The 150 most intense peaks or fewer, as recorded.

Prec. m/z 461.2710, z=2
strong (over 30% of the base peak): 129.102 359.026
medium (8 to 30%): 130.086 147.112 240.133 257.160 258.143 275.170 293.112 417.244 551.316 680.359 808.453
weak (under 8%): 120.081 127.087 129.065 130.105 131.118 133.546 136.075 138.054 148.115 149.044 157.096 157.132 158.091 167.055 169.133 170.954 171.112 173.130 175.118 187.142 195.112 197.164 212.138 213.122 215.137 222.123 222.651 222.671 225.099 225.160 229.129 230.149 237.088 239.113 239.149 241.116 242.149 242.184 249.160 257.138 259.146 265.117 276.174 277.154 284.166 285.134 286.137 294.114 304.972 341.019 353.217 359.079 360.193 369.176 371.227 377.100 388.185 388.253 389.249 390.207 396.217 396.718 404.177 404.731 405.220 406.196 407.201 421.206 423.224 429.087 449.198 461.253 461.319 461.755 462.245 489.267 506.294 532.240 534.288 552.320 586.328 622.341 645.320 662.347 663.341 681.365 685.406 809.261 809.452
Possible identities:
  IKEYIQK (very high, 99%)
Modifications: none; Precursor mass error: -6.1 ppm; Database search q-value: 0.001; Protein: Ubiquitin-conjugating enzyme E2 H (Ube2h, P62257); Location: 141-147; Taxon: Mus musculus; Observed mass: 920.527 Da; Residues whose order the peaks leave open: none
Interpreted peaks:
y1-H2O: 129.102
y1-NH3: 130.086
y1-H2O iso1: 130.105
imm. Y: 136.075
y1: 147.112
y1 iso1: 148.115
b2-NH3: 225.160
b2: 242.184
y2-H2O: 257.160
y2-NH3: 258.143
y2-NH3 iso1: 259.146
y2: 275.170
y2 iso1: 276.174
b3-H2O: 353.217
b3: 371.227
EYI-H2O internal: 388.185
y3: 388.253
y6-NH3²⁺: 396.217
y6-NH3²⁺ iso1: 396.718
y6²⁺: 404.731
EYI internal: 406.196
EYI internal iso1: 407.201
KEY internal: 421.206
a4: 506.294
b4: 534.288
y4: 551.316
y4 iso1: 552.320
y5-H2O: 662.347
y5: 680.359
y5 iso1: 681.365
y6: 808.453
y6 iso1: 809.452

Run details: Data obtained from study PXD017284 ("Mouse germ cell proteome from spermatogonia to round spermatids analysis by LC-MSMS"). The sample was obtained from Mus musculus. The sample: material: male germ cells; fraction: fraction 3. The peptides result from digestion with trypsin. Fragmentation was carried out by HCD, with Q Exactive HF as the instrument.